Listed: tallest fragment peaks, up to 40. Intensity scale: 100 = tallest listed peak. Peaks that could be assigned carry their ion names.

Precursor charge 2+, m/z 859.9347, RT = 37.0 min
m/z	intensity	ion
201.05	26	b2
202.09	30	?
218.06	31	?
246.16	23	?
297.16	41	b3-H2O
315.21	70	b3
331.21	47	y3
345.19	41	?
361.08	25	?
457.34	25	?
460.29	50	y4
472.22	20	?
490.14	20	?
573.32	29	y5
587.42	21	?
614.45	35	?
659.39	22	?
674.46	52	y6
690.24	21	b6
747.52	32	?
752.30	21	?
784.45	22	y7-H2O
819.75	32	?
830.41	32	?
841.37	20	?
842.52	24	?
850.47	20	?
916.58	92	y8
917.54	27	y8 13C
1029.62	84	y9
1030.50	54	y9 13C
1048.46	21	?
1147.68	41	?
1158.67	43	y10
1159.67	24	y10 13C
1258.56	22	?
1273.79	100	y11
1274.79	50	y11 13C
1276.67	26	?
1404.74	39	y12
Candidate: VTNMDELNQTLEAIK
Conf.: confident
PTMs: none | Chemical formula: C72H123N19O27S | Monoisotopic mass: 1717.8557 Da | Precursor error: -0.5 ppm | Bonds covered: 10 of 14 | Order taken from the database: V1-T2, N8-Q9, A13-K15

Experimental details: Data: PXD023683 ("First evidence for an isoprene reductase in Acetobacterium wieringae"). Protein digestion was performed with trypsin. Instrument = Orbitrap Fusion Lumos; fragmentation = HCD. Fragment masses are of low resolution, good to about 0.5 m/z.